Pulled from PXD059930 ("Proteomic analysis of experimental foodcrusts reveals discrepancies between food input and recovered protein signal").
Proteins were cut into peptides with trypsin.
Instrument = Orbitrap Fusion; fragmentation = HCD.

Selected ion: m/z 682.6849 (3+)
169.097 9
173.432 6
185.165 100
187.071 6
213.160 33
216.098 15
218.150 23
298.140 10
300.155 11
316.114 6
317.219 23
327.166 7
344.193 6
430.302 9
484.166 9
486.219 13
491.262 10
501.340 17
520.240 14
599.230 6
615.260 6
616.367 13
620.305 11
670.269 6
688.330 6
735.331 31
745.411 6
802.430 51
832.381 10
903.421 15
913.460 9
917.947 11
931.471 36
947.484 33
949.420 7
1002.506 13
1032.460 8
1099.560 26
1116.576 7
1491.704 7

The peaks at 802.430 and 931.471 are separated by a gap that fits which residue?
The match is glutamate (E): gap 129.041, residue mass 129.043.

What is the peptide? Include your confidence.
LVSQKFEDPAEGEDALVAK
How sure: 0.99

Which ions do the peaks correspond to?
internal PA at 169.10; a2 at 185.17; internal EG at 187.07; b2 at 213.16; internal SQ at 216.10; y2 at 218.15; internal PAE at 298.14; internal DAL at 300.16; internal EGE at 316.11; y3 at 317.22; internal SQK at 344.19; y4 at 430.30; internal SQKF at 491.26; y5 at 501.34; internal KFED at 520.24; internal PAEGED at 599.23; y6 at 616.37; y7 at 745.41; y8 at 802.43; y9-H2O at 913.46; y9 at 931.47; b8 at 947.48; y10 at 1002.51; y11 at 1099.56